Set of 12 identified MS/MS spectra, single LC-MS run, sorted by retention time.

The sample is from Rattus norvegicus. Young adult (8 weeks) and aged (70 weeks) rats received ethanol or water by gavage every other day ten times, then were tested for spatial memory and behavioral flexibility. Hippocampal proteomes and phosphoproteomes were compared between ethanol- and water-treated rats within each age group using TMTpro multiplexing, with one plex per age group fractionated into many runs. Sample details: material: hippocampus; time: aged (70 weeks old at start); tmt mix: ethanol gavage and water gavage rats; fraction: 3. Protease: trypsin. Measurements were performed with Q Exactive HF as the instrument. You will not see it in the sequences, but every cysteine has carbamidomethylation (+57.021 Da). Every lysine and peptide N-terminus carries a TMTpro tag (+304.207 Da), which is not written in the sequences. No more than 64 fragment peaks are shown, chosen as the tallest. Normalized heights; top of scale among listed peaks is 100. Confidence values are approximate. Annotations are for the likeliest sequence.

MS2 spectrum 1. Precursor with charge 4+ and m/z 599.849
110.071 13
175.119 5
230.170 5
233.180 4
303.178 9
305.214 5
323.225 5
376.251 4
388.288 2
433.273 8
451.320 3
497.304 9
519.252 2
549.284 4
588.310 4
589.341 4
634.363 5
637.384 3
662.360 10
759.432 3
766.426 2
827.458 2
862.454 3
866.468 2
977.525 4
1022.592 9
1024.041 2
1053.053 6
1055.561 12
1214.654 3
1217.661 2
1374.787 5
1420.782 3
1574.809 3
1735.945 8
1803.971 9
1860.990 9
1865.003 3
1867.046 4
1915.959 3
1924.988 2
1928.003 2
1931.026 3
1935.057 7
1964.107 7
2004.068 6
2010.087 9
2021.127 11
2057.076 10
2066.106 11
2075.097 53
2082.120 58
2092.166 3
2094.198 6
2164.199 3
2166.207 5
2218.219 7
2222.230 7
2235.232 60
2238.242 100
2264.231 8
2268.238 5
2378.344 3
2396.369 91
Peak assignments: 175.119 is y1 +R, 303.178 is y2 +Q, 519.252 is y4 +SE, 1022.592 is y6 +KA, 1867.046 is y11, 1964.107 is y12 +P, 2021.127 is y13 +G, 376.251 is b1 +A, 433.273 is b2 +G, 827.458 is b6, 1374.787 is b8 +KD, 2094.198 is b12, 2396.369 is parent, 305.214 is cleaved tag
Leading candidate: AGPPAEKDKASEQR (confidence 90%)
Explained intensity: 25%

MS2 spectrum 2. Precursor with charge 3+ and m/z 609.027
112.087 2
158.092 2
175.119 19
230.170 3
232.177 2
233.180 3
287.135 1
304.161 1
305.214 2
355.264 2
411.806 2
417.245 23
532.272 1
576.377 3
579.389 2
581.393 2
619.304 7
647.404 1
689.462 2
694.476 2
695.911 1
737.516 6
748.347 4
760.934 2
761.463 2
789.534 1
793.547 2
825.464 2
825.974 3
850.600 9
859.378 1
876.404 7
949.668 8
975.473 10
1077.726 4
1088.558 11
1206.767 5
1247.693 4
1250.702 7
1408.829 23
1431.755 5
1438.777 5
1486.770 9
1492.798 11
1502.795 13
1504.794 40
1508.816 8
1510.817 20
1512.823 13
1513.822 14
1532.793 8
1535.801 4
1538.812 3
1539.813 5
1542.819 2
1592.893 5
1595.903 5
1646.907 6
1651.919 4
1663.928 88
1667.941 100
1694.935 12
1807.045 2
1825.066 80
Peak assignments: 175.119 is y1 +R, 304.161 is y2 +E, 417.245 is y3 +L, 532.272 is y4 +D, 619.304 is y5 +S, 748.347 is y6 +E, 876.404 is y7 +Q, 975.473 is y8 +V, 1088.558 is y9 +I, 737.516 is b1 +K, 850.600 is b2 +I, 949.668 is b3 +V, 1077.726 is b4 +Q, 1206.767 is b5 +E, 647.404 is b6++ +S, 1408.829 is b7 +D, 761.463 is b8++ +L, 825.974 is b9++ +E, 158.092 is y1-NH3, 287.135 is y2-NH3, 859.378 is y7-NH3, 695.911 is b7-H2O++, 1825.066 is parent, 112.087 is Imm-R-NH3, 305.214 is cleaved tag
Leading candidate: KIVQESDLER (confidence 99%)
Explained intensity: 36%

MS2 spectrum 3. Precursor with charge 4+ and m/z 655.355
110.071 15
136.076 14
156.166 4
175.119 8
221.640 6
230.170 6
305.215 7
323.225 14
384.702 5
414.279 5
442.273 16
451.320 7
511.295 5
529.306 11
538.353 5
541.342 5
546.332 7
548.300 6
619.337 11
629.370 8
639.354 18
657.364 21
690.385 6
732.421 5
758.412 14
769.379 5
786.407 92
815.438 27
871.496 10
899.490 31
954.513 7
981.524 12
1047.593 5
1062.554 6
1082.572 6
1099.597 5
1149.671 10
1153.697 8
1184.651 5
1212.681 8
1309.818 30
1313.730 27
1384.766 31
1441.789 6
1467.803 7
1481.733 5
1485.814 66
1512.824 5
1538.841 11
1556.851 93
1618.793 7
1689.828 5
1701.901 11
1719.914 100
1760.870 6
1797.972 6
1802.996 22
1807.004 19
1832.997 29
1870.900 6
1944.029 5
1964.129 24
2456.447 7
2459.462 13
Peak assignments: 175.119 is y1 +R, 815.438 is y9, 1099.597 is y11 +QR, 1212.681 is y12 +L, 1313.730 is y13 +T, 1384.766 is y14 +A, 1485.814 is y15 +T, 1556.851 is y16 +A, 1719.914 is y17 +Y, 1832.997 is y18 +L, 981.524 is y19++ +E, 442.273 is b1 +H, 221.640 is b1++, 529.306 is b2 +S, 657.364 is b3 +Q, 786.407 is b4 +E, 899.490 is b5 +L, 1062.554 is b6 +Y, 954.513 is y10-NH3, 1082.572 is y11-NH3, 1467.803 is y15-H2O, 1538.841 is y16-H2O, 1701.901 is y17-H2O, 1944.029 is y19-H2O, 511.295 is b2-H2O, 639.354 is b3-H2O, 769.379 is b4-NH3, 384.702 is b4-H2O++, 414.279 is a1, 629.370 is a3, 758.412 is a4, 871.496 is a5, 110.071 is Imm-H, 136.076 is Imm-Y, 305.215 is cleaved tag
Leading candidate: HSQELYATATLQRPGSLAAGSR (confidence 99%)
Explained intensity: 74%

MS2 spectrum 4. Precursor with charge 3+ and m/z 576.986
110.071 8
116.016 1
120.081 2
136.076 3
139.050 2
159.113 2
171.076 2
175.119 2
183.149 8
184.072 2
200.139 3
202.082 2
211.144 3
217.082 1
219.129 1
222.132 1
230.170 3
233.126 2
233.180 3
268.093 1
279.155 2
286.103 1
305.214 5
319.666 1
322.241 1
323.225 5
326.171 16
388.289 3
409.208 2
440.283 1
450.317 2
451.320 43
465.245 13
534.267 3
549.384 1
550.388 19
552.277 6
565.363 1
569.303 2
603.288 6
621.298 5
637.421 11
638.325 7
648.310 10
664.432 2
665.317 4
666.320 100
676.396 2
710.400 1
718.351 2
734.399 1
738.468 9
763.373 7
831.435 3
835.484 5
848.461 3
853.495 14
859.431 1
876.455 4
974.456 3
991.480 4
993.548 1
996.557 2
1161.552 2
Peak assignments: 451.320 is y1 +K, 550.388 is y2 +V, 637.421 is y3 +S, 738.468 is y4 +T, 853.495 is y5 +D, 465.245 is b1 +C, 552.277 is b2 +S, 666.320 is b3 +N, 763.373 is b4 +P, 876.455 is b5 +L, 991.480 is b6 +D, 835.484 is y5-H2O, 534.267 is b2-H2O, 648.310 is b3-H2O, 859.431 is b5-NH3, 974.456 is b6-NH3, 1161.552 is b8-H2O, 638.325 is a3, 848.461 is a5, 183.149 is PL-CO internal, 184.072 is SN-H2O internal, 202.082 is SN internal, 211.144 is PL internal, 217.082 is DT internal, 326.171 is PLD internal, 305.214 is cleaved tag
Leading candidate: CSNPLDTSVK (confidence 99%)
Explained intensity: 78%

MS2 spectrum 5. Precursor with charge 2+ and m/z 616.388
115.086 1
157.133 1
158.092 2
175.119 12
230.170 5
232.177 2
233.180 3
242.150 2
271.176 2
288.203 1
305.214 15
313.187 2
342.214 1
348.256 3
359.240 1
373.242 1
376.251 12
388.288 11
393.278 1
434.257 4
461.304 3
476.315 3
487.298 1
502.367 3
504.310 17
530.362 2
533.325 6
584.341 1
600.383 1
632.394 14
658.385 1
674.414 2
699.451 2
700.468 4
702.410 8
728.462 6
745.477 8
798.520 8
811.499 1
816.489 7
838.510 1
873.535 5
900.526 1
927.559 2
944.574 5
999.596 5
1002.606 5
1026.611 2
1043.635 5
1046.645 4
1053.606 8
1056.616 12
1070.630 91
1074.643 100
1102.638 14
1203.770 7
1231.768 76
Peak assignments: 175.119 is y1 +R, 288.203 is y2 +I, 359.240 is y3 +A, 487.298 is y4 +Q, 600.383 is y5 +I, 699.451 is y6 +V, 798.520 is y7 +V, 434.257 is b1 +E, 533.325 is b2 +V, 632.394 is b3 +V, 745.477 is b4 +I, 873.535 is b5 +Q, 944.574 is b6 +A, 158.092 is y1-NH3, 271.176 is y2-NH3, 342.214 is y3-NH3, 1231.768 is parent, 305.214 is cleaved tag
Leading candidate: EVVIQAIR (confidence 90%)
Explained intensity: 31%

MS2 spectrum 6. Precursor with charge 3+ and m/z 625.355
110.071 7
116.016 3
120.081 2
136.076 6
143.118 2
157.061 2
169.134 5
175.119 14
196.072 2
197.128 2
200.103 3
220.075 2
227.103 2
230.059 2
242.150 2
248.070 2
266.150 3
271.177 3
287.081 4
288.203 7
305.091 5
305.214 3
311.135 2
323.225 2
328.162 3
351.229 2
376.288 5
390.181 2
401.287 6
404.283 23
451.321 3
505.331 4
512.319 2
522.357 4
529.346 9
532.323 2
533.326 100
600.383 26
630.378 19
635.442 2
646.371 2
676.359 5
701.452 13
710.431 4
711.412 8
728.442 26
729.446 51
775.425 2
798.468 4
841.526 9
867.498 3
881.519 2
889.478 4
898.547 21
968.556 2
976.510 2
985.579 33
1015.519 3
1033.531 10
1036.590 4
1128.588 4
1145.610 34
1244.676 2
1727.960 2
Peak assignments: 175.119 is y1 +R, 288.203 is y2 +L, 401.287 is y3 +I, 529.346 is y4 +Q, 600.383 is y5 +A, 728.442 is y6 +Q, 841.526 is y7 +L, 898.547 is y8 +G, 985.579 is y9 +S, 1145.610 is y10 +C, 1244.676 is y11 +V, 404.283 is b1 +V, 533.326 is b2 +E, 630.378 is b3 +P, 729.446 is b4 +V, 889.478 is b5 +C, 976.510 is b6 +S, 1033.531 is b7 +G, 271.177 is y2-NH3, 512.319 is y4-NH3, 711.412 is y6-NH3, 881.519 is y8-NH3, 968.556 is y9-NH3, 1015.519 is b7-H2O, 376.288 is a1, 505.331 is a2, 701.452 is a4, 169.134 is PV-CO internal, 197.128 is PV internal, 200.103 is QA internal, 220.075 is CS-CO internal, 227.103 is EP internal, 230.059 is CS-H2O internal, 242.150 is LQ internal, 248.070 is CS internal, 287.081 is CSG-H2O internal, 305.091 is CSG internal, 328.162 is QAQ internal, 305.214 is cleaved tag
Leading candidate: VEPVCSGLQAQILR (confidence 99%)
Explained intensity: 86%

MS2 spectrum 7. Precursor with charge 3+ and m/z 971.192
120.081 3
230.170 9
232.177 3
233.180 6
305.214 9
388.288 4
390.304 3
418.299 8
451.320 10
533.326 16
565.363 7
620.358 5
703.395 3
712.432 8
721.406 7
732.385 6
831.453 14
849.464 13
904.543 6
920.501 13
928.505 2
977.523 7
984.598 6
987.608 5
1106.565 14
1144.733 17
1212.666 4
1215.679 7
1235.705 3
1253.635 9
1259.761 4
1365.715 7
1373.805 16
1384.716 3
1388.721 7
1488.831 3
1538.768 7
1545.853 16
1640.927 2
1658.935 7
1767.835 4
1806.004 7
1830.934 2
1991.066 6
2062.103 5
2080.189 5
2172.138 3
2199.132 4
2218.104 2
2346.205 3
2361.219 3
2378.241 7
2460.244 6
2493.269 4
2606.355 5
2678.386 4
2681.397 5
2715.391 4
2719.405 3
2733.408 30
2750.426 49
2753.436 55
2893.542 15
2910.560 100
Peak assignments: 451.320 is y1 +K, 565.363 is y2 +N, 712.432 is y3 +F, 1144.733 is y4 +K, 1259.761 is y5 +D, 1373.805 is y6 +N, 1488.831 is y7 +D, 1545.853 is y8 +G, 1658.935 is y9 +L, 1806.004 is y10 +F, 418.299 is b1 +L, 533.326 is b2 +D, 620.358 is b3 +S, 721.406 is b4 +T, 849.464 is b5 +Q, 920.501 is b6 +A, 977.523 is b7 +G, 1106.565 is b8 +E, 1253.635 is b9 +F, 1538.768 is b12 +LGD, 1767.835 is b14 +ND, 1640.927 is y9-H2O, 2361.219 is y16-H2O, 703.395 is b4-H2O, 831.453 is b5-H2O, 390.304 is a1, 120.081 is Imm-F, 305.214 is cleaved tag
Leading candidate: LDSTQAGEFLGDNDKFNK (confidence 99%)
Explained intensity: 37%

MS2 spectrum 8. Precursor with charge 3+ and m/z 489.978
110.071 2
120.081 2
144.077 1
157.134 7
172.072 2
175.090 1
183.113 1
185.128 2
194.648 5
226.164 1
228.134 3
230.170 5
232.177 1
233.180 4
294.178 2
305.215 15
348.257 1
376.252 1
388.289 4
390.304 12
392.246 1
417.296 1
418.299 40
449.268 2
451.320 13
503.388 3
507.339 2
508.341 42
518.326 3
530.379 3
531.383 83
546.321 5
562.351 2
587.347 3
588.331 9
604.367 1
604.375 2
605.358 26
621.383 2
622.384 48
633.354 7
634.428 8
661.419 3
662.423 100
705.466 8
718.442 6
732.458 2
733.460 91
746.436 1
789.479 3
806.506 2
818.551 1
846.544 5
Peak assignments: 451.320 is y1 +K, 226.164 is y1++, 508.341 is y2 +G, 622.384 is y3 +N, 806.506 is y5 +AI, 418.299 is b1 +I, 531.383 is b2 +L, 662.423 is b3 +M, 733.460 is b4 +A, 846.544 is b5 +I, 604.375 is y3-H2O, 605.358 is y3-NH3, 718.442 is y4-NH3, 789.479 is y5-NH3, 390.304 is a1, 503.388 is a2, 634.428 is a3, 705.466 is a4, 818.551 is a5, 144.077 is NG-CO internal, 157.134 is AI-CO internal, 172.072 is NG internal, 185.128 is AI internal, 228.134 is IN internal, 305.215 is cleaved tag
Leading candidate: ILMAINGK (confidence 99%)
Explained intensity: 87%

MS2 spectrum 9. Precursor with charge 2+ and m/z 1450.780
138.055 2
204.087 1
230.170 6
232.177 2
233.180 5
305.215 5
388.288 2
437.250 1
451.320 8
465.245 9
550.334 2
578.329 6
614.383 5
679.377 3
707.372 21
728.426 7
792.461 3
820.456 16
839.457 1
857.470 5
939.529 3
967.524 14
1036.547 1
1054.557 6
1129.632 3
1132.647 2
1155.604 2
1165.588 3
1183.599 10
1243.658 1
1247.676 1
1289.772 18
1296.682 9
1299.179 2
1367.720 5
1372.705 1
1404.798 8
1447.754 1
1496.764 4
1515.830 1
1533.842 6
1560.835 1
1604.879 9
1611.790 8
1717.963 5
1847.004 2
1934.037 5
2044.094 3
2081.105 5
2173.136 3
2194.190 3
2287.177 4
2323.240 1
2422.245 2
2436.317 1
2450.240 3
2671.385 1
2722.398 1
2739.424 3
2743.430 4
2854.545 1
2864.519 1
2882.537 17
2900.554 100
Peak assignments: 451.320 is y1 +K, 614.383 is y2 +Y, 728.426 is y3 +N, 857.470 is y4 +E, 1289.772 is y5 +K, 1404.798 is y6 +D, 1533.842 is y7 +E, 1604.879 is y8 +A, 1717.963 is y9 +L, 1847.004 is y10 +E, 1934.037 is y11 +S, 2081.105 is y12 +F, 2194.190 is y13 +L, 2323.240 is y14 +E, 2436.317 is y15 +L, 465.245 is b1 +C, 578.329 is b2 +L, 707.372 is b3 +E, 820.456 is b4 +L, 967.524 is b5 +F, 1054.557 is b6 +S, 1183.599 is b7 +E, 1296.682 is b8 +L, 1367.720 is b9 +A, 1496.764 is b10 +E, 1611.790 is b11 +D, 2044.094 is b12 +K, 2173.136 is b13 +E, 2287.177 is b14 +N, 2450.240 is b15 +Y, 839.457 is y4-H2O, 1515.830 is y7-H2O, 1036.547 is b6-H2O, 1165.588 is b7-H2O, 437.250 is a1, 550.334 is a2, 679.377 is a3, 792.461 is a4, 939.529 is a5, 1155.604 is a7, 2422.245 is a15, 2900.554 is parent, 305.215 is cleaved tag
Leading candidate: CLELFSELAEDKENYK (confidence 99%)
Explained intensity: 85%

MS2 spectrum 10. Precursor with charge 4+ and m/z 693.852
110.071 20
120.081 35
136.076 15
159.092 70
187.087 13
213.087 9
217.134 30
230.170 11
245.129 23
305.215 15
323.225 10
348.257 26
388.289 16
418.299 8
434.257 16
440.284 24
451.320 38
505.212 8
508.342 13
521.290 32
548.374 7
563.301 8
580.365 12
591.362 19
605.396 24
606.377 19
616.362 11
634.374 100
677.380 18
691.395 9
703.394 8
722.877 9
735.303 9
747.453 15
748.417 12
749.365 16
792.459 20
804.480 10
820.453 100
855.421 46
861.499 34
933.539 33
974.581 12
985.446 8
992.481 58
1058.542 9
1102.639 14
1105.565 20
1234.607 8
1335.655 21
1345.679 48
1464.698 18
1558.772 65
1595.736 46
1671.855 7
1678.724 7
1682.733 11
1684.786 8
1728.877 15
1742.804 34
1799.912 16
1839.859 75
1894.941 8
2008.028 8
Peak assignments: 451.320 is y1 +K, 580.365 is y2 +E, 855.421 is y4 +CD, 992.481 is y5 +H, 1105.565 is y6 +L, 1234.607 is y7 +E, 1335.655 is y8 +T, 1464.698 is y9 +E, 1595.736 is y10 +M, 1742.804 is y11 +F, 1839.859 is y12 +P, 434.257 is b1 +E, 521.290 is b2 +S, 634.374 is b3 +I, 820.453 is b4 +W, 933.539 is b5 +L, 677.380 is y3-H2O, 616.362 is b3-H2O, 606.377 is a3, 792.459 is a4, 217.134 is PF-CO internal, 245.129 is PF internal, 505.212 is PFME internal, 735.303 is PFMETE internal, 110.071 is Imm-H, 120.081 is Imm-F, 159.092 is Imm-W, 305.215 is cleaved tag
Leading candidate: ESIWLPFMETELHCDEK (confidence 99%)
Explained intensity: 63%

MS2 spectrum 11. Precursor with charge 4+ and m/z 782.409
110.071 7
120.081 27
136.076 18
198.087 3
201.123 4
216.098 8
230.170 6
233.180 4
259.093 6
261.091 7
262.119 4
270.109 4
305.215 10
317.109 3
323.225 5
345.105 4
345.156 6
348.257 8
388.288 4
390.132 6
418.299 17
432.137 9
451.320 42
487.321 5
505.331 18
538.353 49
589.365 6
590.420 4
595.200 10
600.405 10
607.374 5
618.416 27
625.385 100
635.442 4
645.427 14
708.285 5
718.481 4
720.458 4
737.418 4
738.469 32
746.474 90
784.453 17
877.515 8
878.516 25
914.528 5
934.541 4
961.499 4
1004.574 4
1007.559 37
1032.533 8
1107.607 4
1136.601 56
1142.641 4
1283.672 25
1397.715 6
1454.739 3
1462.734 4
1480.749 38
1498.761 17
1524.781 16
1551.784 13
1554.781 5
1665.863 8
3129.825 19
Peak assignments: 451.320 is y1 +K, 538.353 is y2 +S, 625.385 is y3 +S, 738.469 is y4 +L, 418.299 is b1 +I, 505.331 is b2 +S, 618.416 is b3 +L, 746.474 is b4 +Q, 877.515 is b5 +M, 607.374 is y3-H2O, 720.458 is y4-H2O, 487.321 is b2-H2O, 600.405 is b3-H2O, 1551.784 is b11-NH3, 590.420 is a3, 718.481 is a4, 198.087 is NT-H2O internal, 201.123 is SL internal, 216.098 is NT internal, 259.093 is EE internal, 261.091 is ME internal, 262.119 is FN internal, 317.109 is SND internal, 345.105 is NDD internal, 390.132 is MEE internal, 432.137 is SNDD internal, 120.081 is Imm-F, 136.076 is Imm-Y, 305.215 is cleaved tag
Leading candidate: ISLQMEEFNTAIYSNDDLLSSK (confidence 90%)
Explained intensity: 58%

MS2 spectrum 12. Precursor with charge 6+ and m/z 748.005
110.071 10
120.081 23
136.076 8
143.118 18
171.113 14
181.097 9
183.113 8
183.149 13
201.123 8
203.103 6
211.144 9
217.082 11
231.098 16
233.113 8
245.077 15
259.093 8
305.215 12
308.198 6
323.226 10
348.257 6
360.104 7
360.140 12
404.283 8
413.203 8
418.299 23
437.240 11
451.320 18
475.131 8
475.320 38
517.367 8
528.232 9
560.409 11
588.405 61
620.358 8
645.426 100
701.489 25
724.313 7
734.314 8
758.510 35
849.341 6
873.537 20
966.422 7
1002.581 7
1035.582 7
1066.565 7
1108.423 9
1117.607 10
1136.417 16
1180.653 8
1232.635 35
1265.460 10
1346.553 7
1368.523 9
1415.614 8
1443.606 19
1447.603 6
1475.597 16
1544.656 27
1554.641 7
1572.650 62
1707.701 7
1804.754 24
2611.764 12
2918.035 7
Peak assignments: 233.113 is y2 +VD, 966.422 is y8, 1368.523 is y12, 1707.701 is y15 +PLE, 1804.754 is y16 +P, 418.299 is b1 +L, 475.320 is b2 +G, 588.405 is b3 +L, 645.426 is b4 +G, 758.510 is b5 +I, 873.537 is b6 +D, 1002.581 is b7 +E, 1117.607 is b8 +D, 1232.635 is b9 +D, 560.409 is a3, 143.118 is GL-CO internal, 171.113 is GL internal, 183.113 is TV-H2O internal, 183.149 is PL-CO internal, 201.123 is TV internal, 203.103 is TE-CO internal, 211.144 is PL internal, 217.082 is DT internal, 231.098 is TE internal, 245.077 is DE internal, 259.093 is EE internal, 308.198 is PPL internal, 360.104 is DED internal, 360.140 is TEE internal, 413.203 is DPTV internal, 437.240 is PPLE internal, 475.131 is DEDD internal, 528.232 is PTVDD internal, 305.215 is cleaved tag
Leading candidate: LGLGIDEDDPTVDDTSAAVTEEMPPLEGDDDTSRMEEVD (confidence 90%)
Explained intensity: 61%